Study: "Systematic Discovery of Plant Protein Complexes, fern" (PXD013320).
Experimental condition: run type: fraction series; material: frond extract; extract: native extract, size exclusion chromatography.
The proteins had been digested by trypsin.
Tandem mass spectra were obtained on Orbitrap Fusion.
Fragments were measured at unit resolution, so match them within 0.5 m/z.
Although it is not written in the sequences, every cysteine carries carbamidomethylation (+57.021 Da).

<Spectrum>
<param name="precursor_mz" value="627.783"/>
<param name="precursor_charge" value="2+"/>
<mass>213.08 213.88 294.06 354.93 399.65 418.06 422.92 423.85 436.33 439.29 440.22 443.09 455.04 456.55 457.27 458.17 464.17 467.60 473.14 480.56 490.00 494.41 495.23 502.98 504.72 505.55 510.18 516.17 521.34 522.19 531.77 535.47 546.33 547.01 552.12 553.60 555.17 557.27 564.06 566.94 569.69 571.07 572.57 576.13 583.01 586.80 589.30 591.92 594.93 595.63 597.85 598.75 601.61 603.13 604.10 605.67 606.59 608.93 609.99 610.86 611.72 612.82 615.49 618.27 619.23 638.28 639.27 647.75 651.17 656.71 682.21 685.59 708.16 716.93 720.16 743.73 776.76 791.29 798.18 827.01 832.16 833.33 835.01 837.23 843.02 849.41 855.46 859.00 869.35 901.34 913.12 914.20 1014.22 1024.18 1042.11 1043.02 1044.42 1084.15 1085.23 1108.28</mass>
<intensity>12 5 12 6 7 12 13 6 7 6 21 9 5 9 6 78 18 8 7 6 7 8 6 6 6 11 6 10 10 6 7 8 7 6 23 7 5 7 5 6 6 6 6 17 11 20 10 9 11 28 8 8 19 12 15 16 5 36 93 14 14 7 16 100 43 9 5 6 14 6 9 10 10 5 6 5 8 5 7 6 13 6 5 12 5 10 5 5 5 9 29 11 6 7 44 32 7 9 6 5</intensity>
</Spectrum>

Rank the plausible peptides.
LVEDM[+15.9949]VEEM[+15.9949]K
Conf.: 99%
Lower-ranked matches: none

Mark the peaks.
294.06 is y2, 422.92 is y3, 552.12 is y4, 651.17 is y5, 798.18 is y6, 913.12 is y7, 1042.11 is y8, 213.08 is b2, 604.10 is b5, 832.16 is b7, 1108.28 is b9, 1024.18 is y8-H2O, 833.33 is b7 13C, 914.20 is y7 13C, 1043.02 is y8 13C

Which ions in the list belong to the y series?
y2, y3, y4, y5, y6, y7 and y8.

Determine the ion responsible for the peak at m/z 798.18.
m/z 798.18 is assigned as y6, that is, the last 6 residues (MVEEMK), charge 1+.

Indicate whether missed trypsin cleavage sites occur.
No missed sites.

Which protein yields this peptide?
Phosphotransferase (KP509_23G007200, A0A8T2RWN8), residues 116 to 125.